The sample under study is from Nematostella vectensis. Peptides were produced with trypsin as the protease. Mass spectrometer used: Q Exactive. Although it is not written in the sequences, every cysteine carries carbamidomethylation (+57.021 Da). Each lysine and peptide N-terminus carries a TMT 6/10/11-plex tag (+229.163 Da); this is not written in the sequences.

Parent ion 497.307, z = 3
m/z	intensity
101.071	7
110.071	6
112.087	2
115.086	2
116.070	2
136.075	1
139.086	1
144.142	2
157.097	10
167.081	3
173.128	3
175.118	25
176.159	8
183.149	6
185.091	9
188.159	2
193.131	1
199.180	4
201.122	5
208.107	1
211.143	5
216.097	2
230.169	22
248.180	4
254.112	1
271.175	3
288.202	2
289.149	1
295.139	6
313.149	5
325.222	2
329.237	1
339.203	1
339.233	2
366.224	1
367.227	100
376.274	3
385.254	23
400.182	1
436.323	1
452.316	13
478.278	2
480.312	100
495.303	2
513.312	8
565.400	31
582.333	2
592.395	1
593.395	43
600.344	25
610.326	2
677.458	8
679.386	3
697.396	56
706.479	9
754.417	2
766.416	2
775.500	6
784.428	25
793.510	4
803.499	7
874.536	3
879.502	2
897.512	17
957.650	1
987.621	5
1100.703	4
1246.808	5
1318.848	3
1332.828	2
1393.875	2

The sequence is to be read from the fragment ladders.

At charge 3+, a precursor m/z of 497.307 gives a neutral mass of 1488.899 Da.

In the y series, reading runs from the C-terminus and begins at water plus a proton (19.018):
y1 175.118: +156.100 = R
y2 288.202: +113.084 = L/I
y3 385.254: +97.052 = P
y4 513.312: +128.058 = Q
y5 600.344: +87.032 = S
y6 697.396: +97.052 = P
y7 784.428: +87.032 = S
y8 897.512: +113.084 = L/I
Last y ion to whole peptide (MH+): 592.39 = a gap (residues unknown)

We read the b series from the N-terminus, starting from a proton (1.007):
b1 367.227: +366.220 = H with the terminal +229.16
b2 480.312: +113.085 = L/I
b3 593.395: +113.083 = L/I
b4 706.479: +113.084 = L/I
b5 793.510: +87.031 = S

The peptide in the match is HIILSPSQPIR, at 1488.898 Da by calculation. Caveat: nothing in these steps tells L from I.

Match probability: 0.99
Peak assignments: [(101.071, "imm(Q)"), (110.071, "imm(H)"), (112.087, "imm(R-NH3)"), (157.097, "SP-CO internal"), (167.081, "SP-H2O internal"), (173.128, "LS-CO internal"), (175.118, "y1"), (183.149, "PI-CO internal"), (185.091, "SP internal"), (193.131, "y3^2"), (201.122, "LS internal"), (211.143, "PI internal"), (216.097, "SQ internal"), (230.169, "whole tag"), (271.175, "y2-NH3"), (288.202, "y2"), (295.139, "PSQ-H2O internal"), (313.149, "PSQ internal"), (339.203, "QPI internal"), (339.233, "a1"), (367.227, "b1"), (385.254, "y3"), (400.182, "SPSQ internal"), (452.316, "a2"), (480.312, "b2"), (495.303, "y4-H2O"), (513.312, "y4"), (565.400, "a3"), (582.333, "y5-H2O"), (593.395, "b3"), (600.344, "y5"), (679.386, "y6-H2O"), (697.396, "y6"), (706.479, "b4"), (766.416, "y7-H2O"), (775.500, "b5-H2O"), (784.428, "y7"), (793.510, "b5"), (879.502, "y8-H2O"), (897.512, "y8")]